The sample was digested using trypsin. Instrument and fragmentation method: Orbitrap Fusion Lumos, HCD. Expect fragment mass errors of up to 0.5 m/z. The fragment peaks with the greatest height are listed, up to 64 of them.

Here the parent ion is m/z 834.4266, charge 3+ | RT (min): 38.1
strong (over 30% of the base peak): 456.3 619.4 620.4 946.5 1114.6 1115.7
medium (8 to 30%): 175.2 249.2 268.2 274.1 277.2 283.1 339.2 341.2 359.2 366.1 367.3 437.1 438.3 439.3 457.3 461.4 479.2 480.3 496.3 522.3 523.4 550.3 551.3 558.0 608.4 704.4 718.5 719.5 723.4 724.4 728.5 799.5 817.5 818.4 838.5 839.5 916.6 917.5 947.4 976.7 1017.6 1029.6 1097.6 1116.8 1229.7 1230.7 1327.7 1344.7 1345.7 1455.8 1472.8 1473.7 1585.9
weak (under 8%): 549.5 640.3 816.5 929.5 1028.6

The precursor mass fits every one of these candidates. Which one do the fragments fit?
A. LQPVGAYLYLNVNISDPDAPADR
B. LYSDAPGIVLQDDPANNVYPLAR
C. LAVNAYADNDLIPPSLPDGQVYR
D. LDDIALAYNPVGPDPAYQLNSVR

LYSDAPGIVLQDDPANNVYPLAR, labeled B. The number of matched b and y ions is 3 for A, 21 for B, 5 for C and 3 for D.

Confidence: very strong, 99%
Annotated peaks: {"175.2": "y1", "249.2": "a2", "277.2": "b2", "341.2": "y3-H2O", "359.2": "y3", "439.3": "y4-NH3", "456.3": "y4", "457.3": "y4 iso1", "479.2": "b4", "522.3": "a5", "550.3": "b5", "558.0": "y10++", "619.4": "y5", "620.4": "y5 iso1", "704.4": "b7", "718.5": "y6", "719.5": "y6 iso1", "799.5": "b8-H2O", "817.5": "b8", "818.4": "b8 iso1", "916.6": "b9", "917.5": "b9 iso1", "929.5": "y8-NH3", "946.5": "y8", "947.4": "y8 iso1", "976.7": "y18++", "1017.6": "y9", "1029.6": "b10", "1097.6": "y10-NH3", "1114.6": "y10", "1115.7": "y10 iso1", "1229.7": "y11", "1230.7": "y11 iso1", "1344.7": "y12", "1345.7": "y12 iso1", "1472.8": "y13", "1473.7": "y13 iso1", "1585.9": "y14"}